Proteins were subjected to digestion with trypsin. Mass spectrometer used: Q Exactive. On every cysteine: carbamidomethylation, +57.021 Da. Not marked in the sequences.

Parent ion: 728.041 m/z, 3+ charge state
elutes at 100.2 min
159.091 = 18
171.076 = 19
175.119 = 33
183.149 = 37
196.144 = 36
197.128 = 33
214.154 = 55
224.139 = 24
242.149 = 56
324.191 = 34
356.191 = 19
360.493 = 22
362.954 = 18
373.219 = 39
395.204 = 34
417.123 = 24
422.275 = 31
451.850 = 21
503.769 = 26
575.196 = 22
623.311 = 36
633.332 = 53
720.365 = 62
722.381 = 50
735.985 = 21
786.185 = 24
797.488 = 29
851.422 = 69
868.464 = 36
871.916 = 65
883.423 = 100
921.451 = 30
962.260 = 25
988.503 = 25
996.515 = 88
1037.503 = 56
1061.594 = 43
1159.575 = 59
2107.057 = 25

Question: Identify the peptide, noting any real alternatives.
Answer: QLVVFQGNHYLYSPYPTR
Estimated confidence: near certain
Runners-up: none in contention

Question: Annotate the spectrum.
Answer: y1 175.119 | a2 214.154 | b2-H2O 224.139 | b2 242.149 | b3-NH3 324.191 | y3-NH3 356.191 | y3 373.219 | b4-H2O 422.275 | y5 633.332 | y6 720.365 | b8-H2O 868.464 | y14^2+ 871.916 | y7 883.423 | y15^2+ 921.451 | y8 996.515 | y9 1159.575

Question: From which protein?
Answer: Dolichyl-diphosphooligosaccharide--protein glycosyltransferase subunit 1 (RPN1, A0A671VF76), residues 149 to 166.

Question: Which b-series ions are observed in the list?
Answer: b2.